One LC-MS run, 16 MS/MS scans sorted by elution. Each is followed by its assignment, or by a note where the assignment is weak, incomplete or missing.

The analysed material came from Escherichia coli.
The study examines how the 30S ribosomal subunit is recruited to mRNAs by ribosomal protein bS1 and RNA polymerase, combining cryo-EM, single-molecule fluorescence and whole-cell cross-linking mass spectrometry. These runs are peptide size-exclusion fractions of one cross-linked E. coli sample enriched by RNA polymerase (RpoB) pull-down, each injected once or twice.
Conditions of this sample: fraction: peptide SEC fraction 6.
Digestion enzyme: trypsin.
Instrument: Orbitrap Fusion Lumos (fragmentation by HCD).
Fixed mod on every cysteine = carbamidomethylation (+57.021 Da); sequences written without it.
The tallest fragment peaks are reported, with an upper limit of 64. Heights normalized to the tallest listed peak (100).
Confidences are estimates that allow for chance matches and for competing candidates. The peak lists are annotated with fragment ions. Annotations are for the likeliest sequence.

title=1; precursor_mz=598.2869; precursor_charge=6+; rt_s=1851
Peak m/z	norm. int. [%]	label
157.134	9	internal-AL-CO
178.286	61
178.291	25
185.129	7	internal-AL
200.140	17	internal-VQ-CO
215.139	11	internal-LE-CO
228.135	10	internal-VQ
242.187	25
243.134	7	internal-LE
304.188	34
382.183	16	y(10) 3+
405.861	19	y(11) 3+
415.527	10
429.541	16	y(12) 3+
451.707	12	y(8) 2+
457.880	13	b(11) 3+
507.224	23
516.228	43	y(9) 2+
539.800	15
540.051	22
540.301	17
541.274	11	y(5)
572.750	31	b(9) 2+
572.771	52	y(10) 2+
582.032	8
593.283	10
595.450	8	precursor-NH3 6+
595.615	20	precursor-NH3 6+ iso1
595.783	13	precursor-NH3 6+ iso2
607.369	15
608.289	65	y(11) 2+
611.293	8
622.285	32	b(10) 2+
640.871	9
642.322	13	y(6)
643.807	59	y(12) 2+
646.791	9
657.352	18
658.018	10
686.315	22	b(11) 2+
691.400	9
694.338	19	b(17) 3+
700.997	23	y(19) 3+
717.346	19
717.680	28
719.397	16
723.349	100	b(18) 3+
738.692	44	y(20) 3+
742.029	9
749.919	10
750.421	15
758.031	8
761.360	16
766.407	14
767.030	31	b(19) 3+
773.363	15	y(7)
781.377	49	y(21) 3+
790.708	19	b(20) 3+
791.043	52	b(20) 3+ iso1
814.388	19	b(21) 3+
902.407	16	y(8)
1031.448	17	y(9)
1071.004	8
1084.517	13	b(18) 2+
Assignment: M(ox)HQFD(-h2o)KVEMVQIVRPEDSMAALEEMTGHAEK - 45%; else M(ox)HQFDKVE(-h2o)MVQIVRPEDSMAALEEMTGHAEK - 30%; else MHQFDKVE(-h2o)M(ox)VQIVRPEDSMAALEEMTGHAEK - 10%
The site of the modification is ambiguous.
Precursor neutral mass: 3583.678 Da

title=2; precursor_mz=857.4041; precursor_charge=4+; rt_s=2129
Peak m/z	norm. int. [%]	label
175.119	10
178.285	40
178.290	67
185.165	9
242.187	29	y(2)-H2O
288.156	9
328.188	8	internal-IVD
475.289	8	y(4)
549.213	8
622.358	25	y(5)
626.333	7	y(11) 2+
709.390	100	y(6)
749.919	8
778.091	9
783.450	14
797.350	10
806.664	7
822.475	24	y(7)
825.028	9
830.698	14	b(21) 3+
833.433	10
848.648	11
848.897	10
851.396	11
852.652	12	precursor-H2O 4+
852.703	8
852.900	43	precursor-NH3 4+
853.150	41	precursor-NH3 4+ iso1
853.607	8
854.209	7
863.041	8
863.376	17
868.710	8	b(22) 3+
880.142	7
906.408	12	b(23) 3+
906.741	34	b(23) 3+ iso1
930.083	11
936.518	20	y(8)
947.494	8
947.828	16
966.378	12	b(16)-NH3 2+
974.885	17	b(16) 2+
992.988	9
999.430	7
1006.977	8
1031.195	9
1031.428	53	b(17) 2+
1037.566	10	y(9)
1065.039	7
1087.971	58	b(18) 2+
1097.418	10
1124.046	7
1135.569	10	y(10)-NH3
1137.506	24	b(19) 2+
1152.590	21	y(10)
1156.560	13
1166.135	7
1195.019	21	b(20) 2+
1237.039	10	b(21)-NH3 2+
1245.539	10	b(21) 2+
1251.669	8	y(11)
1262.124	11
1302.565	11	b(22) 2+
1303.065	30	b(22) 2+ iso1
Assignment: NDYDQTHTPMFHQM(ox)EGLIVDTNISFTNLK via the M+1 peak - 45%; else NDYDQTHTPM(ox)FHQMEGLIVDTNISFTNLK via the M+1 peak - 40%
The site of the modification is ambiguous.
Precursor neutral mass: 3425.587 Da (M+1 peak)

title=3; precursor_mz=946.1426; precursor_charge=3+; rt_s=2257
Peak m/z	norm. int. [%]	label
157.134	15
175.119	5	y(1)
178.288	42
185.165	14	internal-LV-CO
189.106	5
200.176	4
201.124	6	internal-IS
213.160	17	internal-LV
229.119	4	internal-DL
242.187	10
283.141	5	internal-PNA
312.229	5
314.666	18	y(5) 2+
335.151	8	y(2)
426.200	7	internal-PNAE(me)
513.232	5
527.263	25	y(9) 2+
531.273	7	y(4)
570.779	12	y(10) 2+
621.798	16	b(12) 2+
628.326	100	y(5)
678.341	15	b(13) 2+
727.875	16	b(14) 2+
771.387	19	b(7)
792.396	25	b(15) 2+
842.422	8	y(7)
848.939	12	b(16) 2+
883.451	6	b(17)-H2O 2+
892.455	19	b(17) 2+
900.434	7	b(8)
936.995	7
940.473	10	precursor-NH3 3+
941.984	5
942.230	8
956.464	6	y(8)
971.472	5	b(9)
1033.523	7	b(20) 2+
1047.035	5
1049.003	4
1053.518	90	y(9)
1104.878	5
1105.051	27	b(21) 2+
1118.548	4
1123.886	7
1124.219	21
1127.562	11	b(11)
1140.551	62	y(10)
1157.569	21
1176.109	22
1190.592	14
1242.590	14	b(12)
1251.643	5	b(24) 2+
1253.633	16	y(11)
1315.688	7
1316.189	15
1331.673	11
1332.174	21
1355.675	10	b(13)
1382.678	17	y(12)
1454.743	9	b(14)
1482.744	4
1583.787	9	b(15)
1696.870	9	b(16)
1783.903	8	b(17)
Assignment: EALEKAEEAGVDLVEISPNAE(me)PPVCR - 90%
Precursor neutral mass: 2835.406 Da
Order not fixed by the main ion series: E1-E7, G10-V11, P23-V24

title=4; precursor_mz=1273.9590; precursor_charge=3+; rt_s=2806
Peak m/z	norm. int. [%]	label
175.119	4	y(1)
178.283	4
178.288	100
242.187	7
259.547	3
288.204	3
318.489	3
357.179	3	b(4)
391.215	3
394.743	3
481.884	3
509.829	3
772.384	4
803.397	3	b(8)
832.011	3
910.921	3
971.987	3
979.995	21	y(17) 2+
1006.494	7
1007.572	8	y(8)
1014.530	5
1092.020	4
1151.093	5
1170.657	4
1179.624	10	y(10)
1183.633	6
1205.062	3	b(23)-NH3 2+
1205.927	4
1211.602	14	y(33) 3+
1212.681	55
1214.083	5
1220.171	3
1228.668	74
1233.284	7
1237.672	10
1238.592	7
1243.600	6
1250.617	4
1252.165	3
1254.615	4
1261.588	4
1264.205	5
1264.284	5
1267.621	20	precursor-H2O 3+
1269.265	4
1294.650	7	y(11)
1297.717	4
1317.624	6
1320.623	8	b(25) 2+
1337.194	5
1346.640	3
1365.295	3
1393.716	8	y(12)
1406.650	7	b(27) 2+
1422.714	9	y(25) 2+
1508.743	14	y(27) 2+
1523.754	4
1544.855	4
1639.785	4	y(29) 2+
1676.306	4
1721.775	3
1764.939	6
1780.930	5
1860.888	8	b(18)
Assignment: ADLGIAFDGDGDRVIMVDHEGNKVDGDQIMYIIAR via the M+1 peak - 90%
Precursor neutral mass: 3818.855 Da (M+1 peak)
Order not fixed by the main ion series: A1-D2, L3-G4, I5-A6, F7-D8, G9-D10, G11-D18, H19-K23, G26-D27, Q28-A34

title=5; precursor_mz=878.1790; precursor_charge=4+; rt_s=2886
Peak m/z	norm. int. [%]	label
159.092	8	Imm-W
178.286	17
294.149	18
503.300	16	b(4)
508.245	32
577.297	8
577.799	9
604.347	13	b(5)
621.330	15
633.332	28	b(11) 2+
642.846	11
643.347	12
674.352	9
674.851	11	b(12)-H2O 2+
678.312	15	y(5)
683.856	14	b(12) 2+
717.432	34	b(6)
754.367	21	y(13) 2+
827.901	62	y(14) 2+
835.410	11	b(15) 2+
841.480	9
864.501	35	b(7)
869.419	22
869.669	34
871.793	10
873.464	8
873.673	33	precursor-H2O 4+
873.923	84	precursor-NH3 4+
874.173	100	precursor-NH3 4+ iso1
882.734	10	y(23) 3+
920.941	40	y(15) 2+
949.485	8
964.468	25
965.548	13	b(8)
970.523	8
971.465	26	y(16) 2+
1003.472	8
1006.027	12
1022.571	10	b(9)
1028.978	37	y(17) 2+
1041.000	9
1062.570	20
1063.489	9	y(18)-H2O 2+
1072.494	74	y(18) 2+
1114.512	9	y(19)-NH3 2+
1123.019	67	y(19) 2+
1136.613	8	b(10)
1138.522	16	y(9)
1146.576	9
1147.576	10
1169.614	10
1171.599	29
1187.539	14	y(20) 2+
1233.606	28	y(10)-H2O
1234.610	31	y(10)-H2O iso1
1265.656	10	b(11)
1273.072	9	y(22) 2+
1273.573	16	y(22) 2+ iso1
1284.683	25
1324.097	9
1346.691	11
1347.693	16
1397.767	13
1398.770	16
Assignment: KNFITLFTGNETSDTWFNAAIAM(ox)NKPW(diox)SEK - 85%
Precursor neutral mass: 3508.687 Da
Order not fixed by the main ion series: K1-I4, N18-I21, A22-K25, P26-K30

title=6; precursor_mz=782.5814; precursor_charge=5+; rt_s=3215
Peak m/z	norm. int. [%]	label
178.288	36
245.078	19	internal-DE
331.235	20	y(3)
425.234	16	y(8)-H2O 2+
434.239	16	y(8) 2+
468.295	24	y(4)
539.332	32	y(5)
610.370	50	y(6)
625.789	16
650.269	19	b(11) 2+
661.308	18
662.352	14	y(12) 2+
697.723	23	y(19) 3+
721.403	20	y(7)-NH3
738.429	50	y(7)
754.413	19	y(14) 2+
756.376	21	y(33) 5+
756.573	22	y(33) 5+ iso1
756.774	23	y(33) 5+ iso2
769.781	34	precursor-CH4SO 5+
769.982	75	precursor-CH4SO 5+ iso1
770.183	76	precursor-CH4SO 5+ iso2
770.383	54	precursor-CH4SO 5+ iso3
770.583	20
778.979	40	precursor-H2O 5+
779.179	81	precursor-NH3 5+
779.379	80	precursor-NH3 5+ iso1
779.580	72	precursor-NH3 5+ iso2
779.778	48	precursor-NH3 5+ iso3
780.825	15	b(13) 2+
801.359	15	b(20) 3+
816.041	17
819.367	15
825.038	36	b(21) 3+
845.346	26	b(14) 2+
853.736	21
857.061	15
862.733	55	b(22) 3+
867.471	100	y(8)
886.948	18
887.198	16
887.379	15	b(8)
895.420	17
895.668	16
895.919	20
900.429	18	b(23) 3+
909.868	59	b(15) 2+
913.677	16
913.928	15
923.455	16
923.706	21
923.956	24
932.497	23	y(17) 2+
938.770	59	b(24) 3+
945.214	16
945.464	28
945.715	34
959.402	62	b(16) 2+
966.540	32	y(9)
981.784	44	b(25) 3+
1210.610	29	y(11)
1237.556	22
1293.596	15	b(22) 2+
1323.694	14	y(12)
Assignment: MSM(ox)GHEVVGHW(diox)FNEEVKENLALLDEVEQAAHALK - 50%; else M(ox)SMGHEVVGHW(diox)FNEEVKENLALLDEVEQAAHALK - 35%
The site of the modification is ambiguous.
Precursor neutral mass: 3907.871 Da

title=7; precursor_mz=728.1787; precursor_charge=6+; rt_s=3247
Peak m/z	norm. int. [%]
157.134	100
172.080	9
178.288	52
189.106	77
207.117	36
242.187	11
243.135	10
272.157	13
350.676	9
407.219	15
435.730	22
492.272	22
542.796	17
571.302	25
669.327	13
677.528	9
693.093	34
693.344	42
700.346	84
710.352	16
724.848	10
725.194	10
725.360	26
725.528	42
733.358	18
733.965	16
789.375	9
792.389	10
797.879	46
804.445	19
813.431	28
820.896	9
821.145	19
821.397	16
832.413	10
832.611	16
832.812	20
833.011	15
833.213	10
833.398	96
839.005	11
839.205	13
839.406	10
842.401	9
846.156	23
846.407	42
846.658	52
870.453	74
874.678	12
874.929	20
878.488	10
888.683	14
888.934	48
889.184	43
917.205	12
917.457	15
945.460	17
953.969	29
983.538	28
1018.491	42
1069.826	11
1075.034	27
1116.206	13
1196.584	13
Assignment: no reliable match
Precursor neutral mass: 4363.029 Da

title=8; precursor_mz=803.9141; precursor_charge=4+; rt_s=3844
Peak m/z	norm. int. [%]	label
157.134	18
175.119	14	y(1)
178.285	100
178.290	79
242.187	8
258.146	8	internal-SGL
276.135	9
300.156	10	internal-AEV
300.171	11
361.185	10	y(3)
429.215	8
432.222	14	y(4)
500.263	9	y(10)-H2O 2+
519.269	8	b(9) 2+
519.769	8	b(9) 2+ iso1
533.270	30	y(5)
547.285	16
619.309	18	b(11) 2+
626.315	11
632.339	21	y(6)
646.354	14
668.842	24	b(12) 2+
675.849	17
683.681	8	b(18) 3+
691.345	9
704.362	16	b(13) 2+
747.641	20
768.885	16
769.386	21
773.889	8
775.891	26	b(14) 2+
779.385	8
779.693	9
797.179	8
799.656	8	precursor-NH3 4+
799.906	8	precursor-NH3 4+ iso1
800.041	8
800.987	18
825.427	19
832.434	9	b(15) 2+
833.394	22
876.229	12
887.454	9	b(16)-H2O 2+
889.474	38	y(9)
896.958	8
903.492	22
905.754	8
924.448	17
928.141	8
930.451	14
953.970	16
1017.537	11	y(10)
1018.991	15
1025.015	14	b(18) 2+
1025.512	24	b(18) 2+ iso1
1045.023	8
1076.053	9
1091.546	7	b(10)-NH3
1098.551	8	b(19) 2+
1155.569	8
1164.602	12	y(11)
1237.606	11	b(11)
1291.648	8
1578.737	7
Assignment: KHEIISEAEAEVAE(me)IQEQFQSGLVTAGER - 40%; else KHEIISEAEAEVAEIQE(me)QFQSGLVTAGER - 40%
The site of the modification is ambiguous.
Precursor neutral mass: 3211.627 Da

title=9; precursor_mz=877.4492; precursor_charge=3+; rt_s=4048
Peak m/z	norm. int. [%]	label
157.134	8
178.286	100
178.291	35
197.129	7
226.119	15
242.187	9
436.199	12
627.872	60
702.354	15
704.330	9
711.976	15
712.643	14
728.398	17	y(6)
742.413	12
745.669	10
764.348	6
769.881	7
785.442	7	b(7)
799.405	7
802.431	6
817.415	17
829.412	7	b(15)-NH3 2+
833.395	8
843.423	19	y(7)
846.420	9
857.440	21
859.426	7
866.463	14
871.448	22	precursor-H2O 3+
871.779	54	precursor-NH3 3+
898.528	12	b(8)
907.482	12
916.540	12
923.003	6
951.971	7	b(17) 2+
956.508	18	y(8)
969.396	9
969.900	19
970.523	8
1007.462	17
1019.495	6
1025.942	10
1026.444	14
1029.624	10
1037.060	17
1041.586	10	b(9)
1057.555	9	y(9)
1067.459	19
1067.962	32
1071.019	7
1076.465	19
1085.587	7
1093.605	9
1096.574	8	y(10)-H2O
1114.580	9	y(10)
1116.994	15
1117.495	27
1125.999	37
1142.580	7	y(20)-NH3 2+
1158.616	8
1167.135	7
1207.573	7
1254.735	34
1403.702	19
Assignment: TDLDKLVIE(me)METNGTIDPE(me)EAIR - 15%; else TDLDKLVIE(me)METNGTIDPEE(me)AIR - 15%; else TDLDKLVIEME(me)TNGTIDPE(me)EAIR - 5%; else TDLDKLVIEME(me)TNGTIDPEE(me)AIR - 5%
The site of the modification is ambiguous.
Precursor neutral mass: 2629.326 Da

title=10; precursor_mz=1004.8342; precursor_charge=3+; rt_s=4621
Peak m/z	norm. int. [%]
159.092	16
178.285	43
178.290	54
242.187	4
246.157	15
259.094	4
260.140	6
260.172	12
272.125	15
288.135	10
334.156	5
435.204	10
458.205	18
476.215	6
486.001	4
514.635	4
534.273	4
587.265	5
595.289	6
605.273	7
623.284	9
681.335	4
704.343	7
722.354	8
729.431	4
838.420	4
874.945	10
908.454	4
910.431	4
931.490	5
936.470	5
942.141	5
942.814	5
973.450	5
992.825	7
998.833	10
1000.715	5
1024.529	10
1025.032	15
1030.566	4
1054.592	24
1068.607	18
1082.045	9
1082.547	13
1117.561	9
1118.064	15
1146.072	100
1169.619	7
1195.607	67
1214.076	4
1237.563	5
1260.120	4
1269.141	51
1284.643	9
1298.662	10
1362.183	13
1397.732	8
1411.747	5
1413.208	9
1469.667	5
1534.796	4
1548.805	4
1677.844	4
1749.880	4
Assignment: unassigned
Precursor neutral mass: 3011.481 Da

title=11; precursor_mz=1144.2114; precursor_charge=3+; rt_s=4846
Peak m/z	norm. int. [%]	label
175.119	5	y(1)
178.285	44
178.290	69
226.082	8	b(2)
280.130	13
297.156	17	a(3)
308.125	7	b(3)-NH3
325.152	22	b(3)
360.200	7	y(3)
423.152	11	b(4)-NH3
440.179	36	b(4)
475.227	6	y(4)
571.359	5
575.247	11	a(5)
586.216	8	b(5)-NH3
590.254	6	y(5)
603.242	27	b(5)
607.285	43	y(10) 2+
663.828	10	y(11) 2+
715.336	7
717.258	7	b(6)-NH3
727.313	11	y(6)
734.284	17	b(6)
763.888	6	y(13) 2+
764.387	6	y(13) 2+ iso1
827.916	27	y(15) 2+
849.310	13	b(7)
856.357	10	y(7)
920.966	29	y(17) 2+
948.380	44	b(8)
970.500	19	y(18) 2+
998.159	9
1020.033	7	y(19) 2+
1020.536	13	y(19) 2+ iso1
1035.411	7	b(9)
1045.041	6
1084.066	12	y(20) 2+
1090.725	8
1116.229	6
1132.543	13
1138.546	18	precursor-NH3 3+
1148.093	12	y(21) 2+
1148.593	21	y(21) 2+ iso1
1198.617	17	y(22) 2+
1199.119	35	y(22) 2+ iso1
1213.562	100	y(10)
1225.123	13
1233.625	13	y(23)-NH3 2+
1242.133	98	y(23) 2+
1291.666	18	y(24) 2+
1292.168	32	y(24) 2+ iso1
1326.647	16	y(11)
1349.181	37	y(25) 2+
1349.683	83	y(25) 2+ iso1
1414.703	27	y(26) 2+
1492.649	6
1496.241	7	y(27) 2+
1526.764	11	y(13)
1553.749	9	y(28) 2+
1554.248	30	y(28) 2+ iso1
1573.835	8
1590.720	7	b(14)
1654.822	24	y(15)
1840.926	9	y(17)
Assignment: D(-h2o)QVDYMDVSTQQVVSVGASLIPFLEHDDANR - 85%
Precursor neutral mass: 3429.612 Da
Order not fixed by the main ion series: D1-Q2, S15-V16, G17-A18, S19-L20, P22-L24, A29-N30

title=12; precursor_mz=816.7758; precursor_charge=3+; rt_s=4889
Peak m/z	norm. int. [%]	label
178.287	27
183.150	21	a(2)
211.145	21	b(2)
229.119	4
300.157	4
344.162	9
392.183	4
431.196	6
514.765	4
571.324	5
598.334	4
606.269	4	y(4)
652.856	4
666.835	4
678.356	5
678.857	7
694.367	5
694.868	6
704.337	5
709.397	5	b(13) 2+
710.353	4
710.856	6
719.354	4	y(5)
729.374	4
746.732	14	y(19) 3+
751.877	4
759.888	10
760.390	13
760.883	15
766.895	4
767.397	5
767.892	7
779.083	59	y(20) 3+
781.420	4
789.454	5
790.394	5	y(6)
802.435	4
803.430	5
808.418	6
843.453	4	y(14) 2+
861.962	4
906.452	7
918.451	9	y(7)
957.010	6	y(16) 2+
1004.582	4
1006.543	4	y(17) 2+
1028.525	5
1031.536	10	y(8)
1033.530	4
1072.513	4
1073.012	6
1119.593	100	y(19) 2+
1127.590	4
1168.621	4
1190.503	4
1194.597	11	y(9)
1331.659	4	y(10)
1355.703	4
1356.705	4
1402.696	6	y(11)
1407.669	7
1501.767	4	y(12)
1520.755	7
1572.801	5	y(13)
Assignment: LPPEVNLIAVAHYLQALE(me)CQR - 85%
Precursor neutral mass: 2447.306 Da
Order not fixed by the main ion series: P3-E4, N6-L7, E18-R21

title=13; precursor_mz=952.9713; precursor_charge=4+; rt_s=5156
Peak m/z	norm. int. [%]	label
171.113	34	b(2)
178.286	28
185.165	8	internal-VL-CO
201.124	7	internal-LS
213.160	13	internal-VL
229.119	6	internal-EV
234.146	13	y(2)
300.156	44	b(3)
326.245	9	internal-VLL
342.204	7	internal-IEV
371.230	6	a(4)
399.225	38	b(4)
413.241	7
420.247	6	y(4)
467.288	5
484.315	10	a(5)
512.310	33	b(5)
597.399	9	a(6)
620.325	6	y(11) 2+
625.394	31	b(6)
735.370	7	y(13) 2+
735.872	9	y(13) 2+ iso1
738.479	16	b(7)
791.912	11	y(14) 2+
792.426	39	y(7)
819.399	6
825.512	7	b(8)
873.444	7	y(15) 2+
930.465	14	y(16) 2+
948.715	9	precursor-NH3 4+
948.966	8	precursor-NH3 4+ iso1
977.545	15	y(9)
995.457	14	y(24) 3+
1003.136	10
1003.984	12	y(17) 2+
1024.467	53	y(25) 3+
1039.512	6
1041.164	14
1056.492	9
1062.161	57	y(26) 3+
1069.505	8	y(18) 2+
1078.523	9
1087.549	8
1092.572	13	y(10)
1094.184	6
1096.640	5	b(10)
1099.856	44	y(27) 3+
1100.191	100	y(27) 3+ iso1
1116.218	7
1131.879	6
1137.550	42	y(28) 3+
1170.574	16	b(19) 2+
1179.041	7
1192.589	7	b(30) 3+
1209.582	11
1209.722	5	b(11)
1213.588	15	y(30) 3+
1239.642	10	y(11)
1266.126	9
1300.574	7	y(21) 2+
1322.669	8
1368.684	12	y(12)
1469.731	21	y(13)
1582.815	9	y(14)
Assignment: GIEVLLLSDRIDEW(diox)MM(ox)NYLTEFDGKPFQSVSK - 70%; else GIEVLLLSDRIDEW(diox)M(ox)MNYLTEFDGKPFQSVSK - 15%
The site of the modification is ambiguous.
Precursor neutral mass: 3807.856 Da

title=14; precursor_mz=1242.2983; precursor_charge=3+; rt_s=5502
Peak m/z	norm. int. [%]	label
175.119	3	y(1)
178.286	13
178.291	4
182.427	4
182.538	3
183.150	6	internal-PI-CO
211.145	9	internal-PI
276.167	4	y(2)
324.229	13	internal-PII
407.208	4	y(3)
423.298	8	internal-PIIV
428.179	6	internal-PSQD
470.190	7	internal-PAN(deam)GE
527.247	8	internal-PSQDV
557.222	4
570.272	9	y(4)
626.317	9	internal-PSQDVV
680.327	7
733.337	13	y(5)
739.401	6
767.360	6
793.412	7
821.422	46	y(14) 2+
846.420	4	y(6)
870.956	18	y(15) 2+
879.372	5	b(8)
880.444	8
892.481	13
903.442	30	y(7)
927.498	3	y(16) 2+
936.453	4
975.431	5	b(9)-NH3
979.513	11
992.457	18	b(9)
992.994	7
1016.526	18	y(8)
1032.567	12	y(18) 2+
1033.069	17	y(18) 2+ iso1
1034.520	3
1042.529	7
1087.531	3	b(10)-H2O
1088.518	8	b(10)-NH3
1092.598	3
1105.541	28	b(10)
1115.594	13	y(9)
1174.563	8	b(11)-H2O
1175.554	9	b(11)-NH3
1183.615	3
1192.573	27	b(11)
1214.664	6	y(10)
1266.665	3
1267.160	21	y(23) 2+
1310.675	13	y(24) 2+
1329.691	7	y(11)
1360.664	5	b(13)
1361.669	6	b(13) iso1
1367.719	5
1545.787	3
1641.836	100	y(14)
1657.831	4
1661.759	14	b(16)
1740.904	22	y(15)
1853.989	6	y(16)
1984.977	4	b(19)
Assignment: ALMM(ox)STNNILSPAN(deam)GEPIIVPSQDVVLGLYYMTR - 55%; else ALM(ox)MSTNNILSPAN(deam)GEPIIVPSQDVVLGLYYMTR - 40%
The site of the modification is ambiguous.
Precursor neutral mass: 3723.873 Da

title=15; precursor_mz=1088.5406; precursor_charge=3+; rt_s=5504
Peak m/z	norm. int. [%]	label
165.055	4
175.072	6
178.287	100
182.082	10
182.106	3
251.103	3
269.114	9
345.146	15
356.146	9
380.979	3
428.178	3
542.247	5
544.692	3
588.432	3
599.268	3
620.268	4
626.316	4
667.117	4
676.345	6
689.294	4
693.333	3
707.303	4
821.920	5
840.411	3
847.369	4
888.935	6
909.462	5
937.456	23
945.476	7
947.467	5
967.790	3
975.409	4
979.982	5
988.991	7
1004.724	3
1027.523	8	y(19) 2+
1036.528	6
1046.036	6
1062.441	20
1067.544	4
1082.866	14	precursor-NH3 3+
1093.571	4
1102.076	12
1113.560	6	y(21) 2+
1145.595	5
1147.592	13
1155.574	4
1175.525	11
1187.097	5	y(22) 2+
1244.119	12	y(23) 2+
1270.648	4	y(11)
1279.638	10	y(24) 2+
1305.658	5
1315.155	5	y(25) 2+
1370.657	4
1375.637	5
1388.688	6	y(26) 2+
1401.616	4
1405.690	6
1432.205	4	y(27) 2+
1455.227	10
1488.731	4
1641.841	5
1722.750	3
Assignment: SLAESFAANFTAELDNAGLAHGTVQ(deam)WFAAPR - 75%
Precursor neutral mass: 3262.600 Da

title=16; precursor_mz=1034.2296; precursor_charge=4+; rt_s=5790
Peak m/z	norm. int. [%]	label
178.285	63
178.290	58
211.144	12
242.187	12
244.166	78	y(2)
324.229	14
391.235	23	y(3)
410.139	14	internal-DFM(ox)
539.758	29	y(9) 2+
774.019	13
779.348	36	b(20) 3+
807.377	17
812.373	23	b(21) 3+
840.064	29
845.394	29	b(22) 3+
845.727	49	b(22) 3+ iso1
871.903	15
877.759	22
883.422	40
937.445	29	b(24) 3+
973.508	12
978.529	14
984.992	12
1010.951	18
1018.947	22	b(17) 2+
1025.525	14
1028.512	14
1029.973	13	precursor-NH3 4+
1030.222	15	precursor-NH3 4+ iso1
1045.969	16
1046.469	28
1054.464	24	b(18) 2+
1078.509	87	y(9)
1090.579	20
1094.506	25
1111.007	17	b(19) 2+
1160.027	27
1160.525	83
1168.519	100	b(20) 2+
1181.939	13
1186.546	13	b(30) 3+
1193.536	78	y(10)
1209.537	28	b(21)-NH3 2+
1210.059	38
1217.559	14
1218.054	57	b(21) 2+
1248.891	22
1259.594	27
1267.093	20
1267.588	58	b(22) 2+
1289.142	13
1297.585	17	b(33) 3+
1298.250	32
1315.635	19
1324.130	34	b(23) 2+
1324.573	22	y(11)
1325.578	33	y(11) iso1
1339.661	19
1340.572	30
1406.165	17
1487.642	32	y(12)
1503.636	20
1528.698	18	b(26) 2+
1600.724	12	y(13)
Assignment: TYLN(deam)GDHVTHPDFM(ox)LYDALDVVLYMDPMCLDAFPK - 65%
Precursor neutral mass: 4132.889 Da